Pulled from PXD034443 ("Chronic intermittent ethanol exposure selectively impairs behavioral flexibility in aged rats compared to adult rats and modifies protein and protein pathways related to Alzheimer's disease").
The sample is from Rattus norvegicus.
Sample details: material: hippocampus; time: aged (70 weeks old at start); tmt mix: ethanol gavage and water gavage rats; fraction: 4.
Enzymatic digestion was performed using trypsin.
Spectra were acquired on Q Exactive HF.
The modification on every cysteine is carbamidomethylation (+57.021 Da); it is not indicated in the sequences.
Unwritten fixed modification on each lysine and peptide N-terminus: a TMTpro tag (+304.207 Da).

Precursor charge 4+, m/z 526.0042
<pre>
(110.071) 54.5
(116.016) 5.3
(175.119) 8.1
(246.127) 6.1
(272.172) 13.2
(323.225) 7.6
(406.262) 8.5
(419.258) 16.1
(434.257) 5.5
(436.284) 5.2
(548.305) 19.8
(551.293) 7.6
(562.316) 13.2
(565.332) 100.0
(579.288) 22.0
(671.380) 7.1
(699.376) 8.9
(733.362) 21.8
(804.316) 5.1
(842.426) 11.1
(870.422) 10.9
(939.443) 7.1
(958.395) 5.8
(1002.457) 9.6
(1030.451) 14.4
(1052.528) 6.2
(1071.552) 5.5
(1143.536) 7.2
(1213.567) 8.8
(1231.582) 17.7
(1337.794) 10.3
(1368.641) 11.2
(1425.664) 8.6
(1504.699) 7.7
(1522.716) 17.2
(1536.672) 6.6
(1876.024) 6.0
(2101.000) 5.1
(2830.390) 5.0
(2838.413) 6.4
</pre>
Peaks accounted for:
- 175.119: y1+ +R
- 272.172: y2+ +P
- 565.332: y4+ +HR
- 1071.552: y8+
- 1231.582: y9+ +C
- 1368.641: y10+ +H
- 1425.664: y11+ +G
- 1522.716: y12+ +P
- 419.258: b1+ +N
- 579.288: b2+ +C
- 733.362: b4+ +PG
- 870.422: b5+ +H
- 1030.451: b6+ +C
- 1143.536: b7+ +L
- 1536.672: b10+ +MFD
- 548.305: y4-NH3+
- 1213.567: y9-H2O+
- 1504.699: y12-H2O+
- 551.293: a2+
- 842.426: a5+
- 1002.457: a6+
- 2101.000: prec+
- 110.071: H immonium
Peptide call: NCPGHCLMFDHRPR
Confidence: 99%
PTMs: only the fixed ones
Chemical formula: C82[13C]7H138N28[15N]2O23S3
Precursor mass error: -0.6 ppm
Bonds covered: 10 of 13
Cleavage: one end was not made by the enzyme